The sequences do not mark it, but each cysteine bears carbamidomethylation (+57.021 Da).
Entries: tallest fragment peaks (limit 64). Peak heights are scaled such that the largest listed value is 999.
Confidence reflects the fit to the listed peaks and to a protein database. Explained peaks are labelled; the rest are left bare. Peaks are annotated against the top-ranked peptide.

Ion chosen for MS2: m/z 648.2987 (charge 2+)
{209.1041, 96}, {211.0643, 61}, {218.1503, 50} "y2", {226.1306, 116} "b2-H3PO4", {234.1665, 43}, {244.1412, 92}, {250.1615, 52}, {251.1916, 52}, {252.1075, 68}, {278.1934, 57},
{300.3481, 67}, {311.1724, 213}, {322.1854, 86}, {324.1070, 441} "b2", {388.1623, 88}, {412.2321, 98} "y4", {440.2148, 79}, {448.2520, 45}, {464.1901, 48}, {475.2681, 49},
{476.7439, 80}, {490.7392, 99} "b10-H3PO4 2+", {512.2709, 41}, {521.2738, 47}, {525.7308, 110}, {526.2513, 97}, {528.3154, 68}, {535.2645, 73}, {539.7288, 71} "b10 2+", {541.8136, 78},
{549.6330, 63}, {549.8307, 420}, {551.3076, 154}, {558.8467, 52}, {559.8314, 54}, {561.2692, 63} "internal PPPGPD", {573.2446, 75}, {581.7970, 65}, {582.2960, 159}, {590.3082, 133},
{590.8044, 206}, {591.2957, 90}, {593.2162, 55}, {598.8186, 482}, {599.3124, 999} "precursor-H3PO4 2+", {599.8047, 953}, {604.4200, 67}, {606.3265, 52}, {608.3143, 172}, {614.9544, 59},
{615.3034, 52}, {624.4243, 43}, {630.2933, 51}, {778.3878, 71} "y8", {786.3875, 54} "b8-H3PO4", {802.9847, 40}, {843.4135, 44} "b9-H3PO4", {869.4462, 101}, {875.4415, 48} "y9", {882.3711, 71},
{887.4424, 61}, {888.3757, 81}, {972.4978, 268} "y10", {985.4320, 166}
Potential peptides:
- RS(ph)PPPGPDGHAK [0.99]
Chemical formula: C52H83N18O19P | Monoisotopic mass: 1294.5819 Da | Precursor mass error: +0.7 ppm | Matched intensity: 30% | Backbone bonds with an ion: 5 of 11 | Precursor neutral mass: 1294.583 Da

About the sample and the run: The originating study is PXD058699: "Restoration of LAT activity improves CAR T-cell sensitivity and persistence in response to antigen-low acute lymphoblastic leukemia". The specimen is from Homo sapiens. The sample: strain: Jurkat (CD22BBz CAR clone) co-incubated with NALM6; material: cells; time: 15 min co-incubation; extract: phosphopeptides (TiO2 and Fe-NTA enrichment); fraction: high pH fraction 11. Digested with trypsin. Mass spectrometer: Q Exactive HF-X. Fragmentation method: HCD.